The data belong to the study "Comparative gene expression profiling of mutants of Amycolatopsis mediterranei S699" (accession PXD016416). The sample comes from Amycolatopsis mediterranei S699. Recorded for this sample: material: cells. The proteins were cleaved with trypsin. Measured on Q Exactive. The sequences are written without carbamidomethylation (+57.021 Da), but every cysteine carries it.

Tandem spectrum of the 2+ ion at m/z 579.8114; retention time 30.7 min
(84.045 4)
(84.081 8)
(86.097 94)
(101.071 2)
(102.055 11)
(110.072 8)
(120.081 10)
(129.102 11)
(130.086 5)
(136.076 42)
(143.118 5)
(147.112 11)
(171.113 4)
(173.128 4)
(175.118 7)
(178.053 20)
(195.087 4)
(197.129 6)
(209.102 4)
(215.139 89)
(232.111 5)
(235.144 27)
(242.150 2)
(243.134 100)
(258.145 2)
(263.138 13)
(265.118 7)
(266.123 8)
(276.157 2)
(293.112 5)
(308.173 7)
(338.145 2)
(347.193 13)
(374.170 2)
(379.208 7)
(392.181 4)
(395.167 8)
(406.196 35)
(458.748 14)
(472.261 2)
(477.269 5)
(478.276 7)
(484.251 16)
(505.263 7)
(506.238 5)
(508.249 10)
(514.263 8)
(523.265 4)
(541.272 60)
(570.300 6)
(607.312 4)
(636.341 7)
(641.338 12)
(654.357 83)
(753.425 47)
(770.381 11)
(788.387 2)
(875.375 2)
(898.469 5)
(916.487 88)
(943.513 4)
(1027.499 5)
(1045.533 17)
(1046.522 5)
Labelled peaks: 243.13 b2 | 86.10 imm L/I | 215.14 a2 | 916.49 y8 | 654.36 y6 | 541.27 y5 | 753.43 y7 | 136.08 imm Y | 406.20 b3 | 235.14 YV-CO internal | 1045.53 y9 | 484.25 y4 | 458.75 y8²⁺ | 347.19 y3 | 263.14 YV internal | 147.11 y1 | 102.06 imm E | 129.10 y1-H2O | 514.26 y9-H2O²⁺ | 110.07 imm H | 395.17 GHAE internal | 84.08 imm K-NH3 | 266.12 GHA internal | 505.26 b4 | 308.17 IGH internal | 265.12 EY-CO internal | 636.34 y6-H2O | 379.21 IGHA internal | 898.47 y8-H2O | 130.09 y1-NH3 | 293.11 EY internal | 477.27 a4 | 143.12 IG-CO internal | 209.10 HA internal | 195.09 GH internal | 84.05 imm E-H2O | 392.18 EYV internal | 171.11 IG internal | 523.27 y9²⁺ | 258.15 y2-H2O | 374.17 EYV-H2O internal | 338.15 HAE internal | 276.16 y2
Candidates:
  LEYVIGHAEK - 0.99
Mods: none
Formula: C53H83N13O16
Protein: DNA repair ATPase (RAM_12125, A0A9R0NUP5)
Species: Amycolatopsis mediterranei
Stretches of unproven order: none